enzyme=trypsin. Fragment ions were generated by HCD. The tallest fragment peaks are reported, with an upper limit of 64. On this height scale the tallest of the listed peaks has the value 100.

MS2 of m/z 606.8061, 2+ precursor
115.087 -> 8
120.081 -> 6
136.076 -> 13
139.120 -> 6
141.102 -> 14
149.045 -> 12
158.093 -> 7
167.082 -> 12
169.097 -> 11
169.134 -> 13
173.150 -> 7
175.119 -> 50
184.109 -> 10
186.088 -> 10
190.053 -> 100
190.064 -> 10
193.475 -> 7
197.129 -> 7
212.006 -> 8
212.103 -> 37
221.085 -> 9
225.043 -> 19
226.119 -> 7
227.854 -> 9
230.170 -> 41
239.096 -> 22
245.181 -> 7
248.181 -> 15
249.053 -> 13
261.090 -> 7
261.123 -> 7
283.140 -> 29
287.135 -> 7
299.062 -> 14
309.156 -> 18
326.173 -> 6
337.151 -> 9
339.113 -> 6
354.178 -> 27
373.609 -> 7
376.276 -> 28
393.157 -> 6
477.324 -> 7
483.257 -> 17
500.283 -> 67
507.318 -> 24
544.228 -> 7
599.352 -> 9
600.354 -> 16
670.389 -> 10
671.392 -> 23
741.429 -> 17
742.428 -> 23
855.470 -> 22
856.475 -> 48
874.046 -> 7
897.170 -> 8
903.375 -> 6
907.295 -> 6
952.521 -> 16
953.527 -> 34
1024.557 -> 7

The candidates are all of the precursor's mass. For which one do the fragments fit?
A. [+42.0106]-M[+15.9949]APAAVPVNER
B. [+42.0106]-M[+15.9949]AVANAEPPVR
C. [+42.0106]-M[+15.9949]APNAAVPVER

C ([+42.0106]-M[+15.9949]APNAAVPVER). Matched b and y ion counts: 5 for A, 4 for B and 9 for C.

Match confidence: 0.99
Fragment ions:
| m/z | ion |
|---|---|
| 158.093 | y(1)-NH3 |
| 175.119 | y(1) |
| 190.053 | b(1) |
| 261.090 | b(2) |
| 283.140 | int. APN |
| 287.135 | y(2)-NH3 |
| 326.173 | int. PVE |
| 354.178 | int. APNA |
| 483.257 | y(4)-NH3 |
| 500.283 | y(4) |
| 599.352 | y(5) |
| 670.389 | y(6) |
| 741.429 | y(7) |
| 855.470 | y(8) |
| 952.521 | y(9) |